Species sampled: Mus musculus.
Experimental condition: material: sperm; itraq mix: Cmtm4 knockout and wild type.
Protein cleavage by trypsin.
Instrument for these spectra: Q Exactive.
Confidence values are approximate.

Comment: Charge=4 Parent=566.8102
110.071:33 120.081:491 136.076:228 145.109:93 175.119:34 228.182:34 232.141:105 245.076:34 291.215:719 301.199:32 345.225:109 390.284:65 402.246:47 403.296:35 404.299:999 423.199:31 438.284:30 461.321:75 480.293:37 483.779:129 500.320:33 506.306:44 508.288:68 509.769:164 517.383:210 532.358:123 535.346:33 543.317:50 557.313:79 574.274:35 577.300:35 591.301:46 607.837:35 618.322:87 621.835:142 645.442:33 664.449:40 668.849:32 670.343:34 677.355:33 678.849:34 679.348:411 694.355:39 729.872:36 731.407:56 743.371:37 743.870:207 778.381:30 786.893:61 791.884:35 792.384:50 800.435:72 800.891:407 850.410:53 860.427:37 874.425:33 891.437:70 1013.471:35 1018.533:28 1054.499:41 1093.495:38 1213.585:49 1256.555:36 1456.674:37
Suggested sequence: (itraq4)-SIYGEK(itraq4)FEDENFILK(itraq4) (99%)
Chemical formula: C97[13C]9H162N21[15N]3O30; Precursor error: +0.7 ppm; Explained intensity: 71%; Bond coverage: 13 of 14; Protein match: Peptidyl-prolyl cis-trans isomerase A (Ppia, P17742); Taxon: Mus musculus; Stretches of unproven order: G4-E5
Interpreted peaks: immonium F at 120.081, immonium Y at 136.076, cleaved tag at 145.109, b1 at 232.141, int ED at 245.076, y1 at 291.215, b2 at 345.225, int EK(itraq4) at 402.246, y2 at 404.299, a3 at 480.293, b6++ at 483.779, b3 at 508.288, y3 at 517.383, b7++ at 557.313, b8++ at 621.835, y4 at 664.449, b9-H2O++ at 670.343, b9++ at 679.348, b5 at 694.355, b10++ at 743.870, b11-H2O++ at 791.884, b11-NH3++ at 792.384, b11++ at 800.891, b12++ at 874.425